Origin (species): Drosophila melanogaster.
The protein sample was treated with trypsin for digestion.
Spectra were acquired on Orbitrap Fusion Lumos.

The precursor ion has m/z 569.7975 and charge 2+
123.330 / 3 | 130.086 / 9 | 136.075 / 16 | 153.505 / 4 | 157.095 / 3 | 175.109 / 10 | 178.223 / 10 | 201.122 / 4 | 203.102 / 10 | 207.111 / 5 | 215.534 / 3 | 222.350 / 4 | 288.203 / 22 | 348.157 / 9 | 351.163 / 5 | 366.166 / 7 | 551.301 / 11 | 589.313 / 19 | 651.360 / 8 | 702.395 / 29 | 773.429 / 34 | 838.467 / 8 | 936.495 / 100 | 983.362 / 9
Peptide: TTYALWDLR, 99%
Chemical formula: C53H79N13O15
Monoisotopic mass: 1137.5819 Da
Precursor error: -1.2 ppm
Intensity explained: 75%
Cleavages seen: 5 of 8
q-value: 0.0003
Protein: BcDNA.GH08312 (Sap-r, Q9Y125)
Neutral mass: 1137.580 Da
Residues the ladder does not order: W6-D7, L8-R9
Annotation:
123.330 / 3 <?> | 130.086 / 9 <?> | 136.075 / 16 <Y immonium> | 153.505 / 4 <?> | 157.095 / 3 <?> | 175.109 / 10 <a2> | 178.223 / 10 <?> | 201.122 / 4 <?> | 203.102 / 10 <b2> | 207.111 / 5 <?> | 215.534 / 3 <?> | 222.350 / 4 <?> | 288.203 / 22 <y2> | 348.157 / 9 <b3-H2O> | 351.163 / 5 <?> | 366.166 / 7 <b3> | 551.301 / 11 <?> | 589.313 / 19 <y4> | 651.360 / 8 <?> | 702.395 / 29 <y5> | 773.429 / 34 <y6> | 838.467 / 8 <?> | 936.495 / 100 <y7> | 983.362 / 9 <?>